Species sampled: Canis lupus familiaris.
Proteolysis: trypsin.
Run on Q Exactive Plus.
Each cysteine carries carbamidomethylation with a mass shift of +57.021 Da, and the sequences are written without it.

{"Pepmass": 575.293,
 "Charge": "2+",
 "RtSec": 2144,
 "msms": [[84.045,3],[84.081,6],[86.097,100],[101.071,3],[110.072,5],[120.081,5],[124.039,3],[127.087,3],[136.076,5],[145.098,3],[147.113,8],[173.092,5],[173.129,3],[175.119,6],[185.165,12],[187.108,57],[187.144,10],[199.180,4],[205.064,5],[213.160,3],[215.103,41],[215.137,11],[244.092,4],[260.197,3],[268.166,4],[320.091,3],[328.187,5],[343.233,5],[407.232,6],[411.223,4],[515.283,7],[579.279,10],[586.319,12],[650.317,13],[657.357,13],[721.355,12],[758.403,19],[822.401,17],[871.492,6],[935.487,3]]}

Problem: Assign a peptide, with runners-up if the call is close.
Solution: DVITAAGDM(+15.99)LK (0.99)

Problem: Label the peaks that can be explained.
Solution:
Imm-L/I: 86.097
a2: 187.108
b2: 215.103
y8-CH4SO: 758.403
y8: 822.401
y7-CH4SO: 657.357
y6: 650.317
y7: 721.355
y6-CH4SO: 586.319
internal VI-CO: 185.165
internal IT: 215.137
y5: 579.279
internal IT-CO: 187.144
y1: 147.113
y5-CH4SO: 515.283
y9-CH4SO: 871.492
Imm-K-NH3: 84.081
y3: 407.232
internal TA: 173.092
y3-CH4SO: 343.233
b3: 328.187
b4-H2O: 411.223
internal AGD: 244.092
y2: 260.197
y9: 935.487
internal GDM(+15.99): 320.091
internal VI: 213.160
internal TA-CO: 145.098

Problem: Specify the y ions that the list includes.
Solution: y1, y2, y3, y5, y6, y7, y8 and y9.